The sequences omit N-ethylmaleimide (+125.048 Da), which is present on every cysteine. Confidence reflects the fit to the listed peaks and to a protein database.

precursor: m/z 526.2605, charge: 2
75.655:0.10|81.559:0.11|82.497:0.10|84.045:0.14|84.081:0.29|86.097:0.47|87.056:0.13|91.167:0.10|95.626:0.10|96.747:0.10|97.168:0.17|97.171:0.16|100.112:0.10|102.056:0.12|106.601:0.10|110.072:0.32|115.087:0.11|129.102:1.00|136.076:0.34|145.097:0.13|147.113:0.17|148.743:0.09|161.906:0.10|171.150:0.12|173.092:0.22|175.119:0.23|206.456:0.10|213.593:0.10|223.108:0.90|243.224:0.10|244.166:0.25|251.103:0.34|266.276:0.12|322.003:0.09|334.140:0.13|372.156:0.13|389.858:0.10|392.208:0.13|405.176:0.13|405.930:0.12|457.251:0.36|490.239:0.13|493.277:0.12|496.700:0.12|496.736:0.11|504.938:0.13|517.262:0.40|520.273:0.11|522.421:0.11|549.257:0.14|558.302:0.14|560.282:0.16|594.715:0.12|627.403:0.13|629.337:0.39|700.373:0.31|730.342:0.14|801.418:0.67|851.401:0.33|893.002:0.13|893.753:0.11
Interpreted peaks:
175.12,y1
457.25,y4
558.30,y5
629.34,y6
700.37,y7
801.42,y8
251.10,b2
392.21,y8-18(2+)
334.14,b3-18
405.18,b4-18
223.11,a2
517.26,precursor-18(2+)
84.05,immonium Q-17
136.08,immonium Y
Ranked matches:
* SYTAATPGQR (0.99)
Modifications: none | Calculated monoisotopic mass: 1050.5094 Da | Intensity explained: 38% | Protein: E3 ubiquitin-protein ligase Smurf1 (Smurf, Q9V853) | Location: 447-456 | Organism: Drosophila melanogaster | Residues the ladder does not order: S1-Y2, P7-Q9

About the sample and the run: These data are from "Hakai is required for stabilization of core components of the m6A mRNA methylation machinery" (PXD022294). Origin (species): Drosophila melanogaster. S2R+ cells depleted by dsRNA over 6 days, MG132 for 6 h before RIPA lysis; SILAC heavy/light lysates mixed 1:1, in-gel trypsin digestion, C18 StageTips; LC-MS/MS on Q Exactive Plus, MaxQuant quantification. Sample details: strain: S2R+; material: cells; genotype: control knockdown (lacZ dsRNA). The protease used was trypsin. Data were collected with HCD fragmentation on Q Exactive Plus.